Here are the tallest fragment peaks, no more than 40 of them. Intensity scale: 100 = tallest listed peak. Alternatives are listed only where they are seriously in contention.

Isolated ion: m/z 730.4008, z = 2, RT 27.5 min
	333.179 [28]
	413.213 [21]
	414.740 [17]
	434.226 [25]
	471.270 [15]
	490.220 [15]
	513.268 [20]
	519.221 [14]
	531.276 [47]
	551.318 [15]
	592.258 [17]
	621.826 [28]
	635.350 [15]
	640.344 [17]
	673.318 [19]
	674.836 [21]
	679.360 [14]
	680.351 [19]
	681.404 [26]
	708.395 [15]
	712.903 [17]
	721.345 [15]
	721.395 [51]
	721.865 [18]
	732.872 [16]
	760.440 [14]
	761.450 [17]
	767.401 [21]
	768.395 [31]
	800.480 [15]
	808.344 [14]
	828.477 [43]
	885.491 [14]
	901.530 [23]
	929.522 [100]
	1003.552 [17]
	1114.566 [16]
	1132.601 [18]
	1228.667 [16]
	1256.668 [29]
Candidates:
- LSNRPIFTPTEGK, probability 0.99
Modified residues: none | Chemical formula: C65H106N18O20 | Precursor mass error: +2.7 ppm | Intensity explained: 53% | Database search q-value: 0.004 | Measured neutral mass: 1458.787 Da | Residues whose order the peaks leave open: L1-R4, P5-I6, G12-K13
Peaks accounted for: 333.179 -> y3, 434.226 -> y4, 531.276 -> y5, 471.270 -> b4, 681.404 -> b6, 828.477 -> b7, 414.740 -> b7++, 929.522 -> b8, 1256.668 -> b11, 513.268 -> y5-H2O, 621.826 -> y11-NH3++, 800.480 -> a7, 901.530 -> a8, 1228.667 -> a11, 721.395 -> precursor-H2O++

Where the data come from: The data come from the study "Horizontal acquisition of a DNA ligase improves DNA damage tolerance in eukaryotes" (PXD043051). The sample under study is from Adineta vaga. Sample details: material: whole animal soluble protein extract. Proteolysis was carried out with trypsin. Run on timsTOF Pro.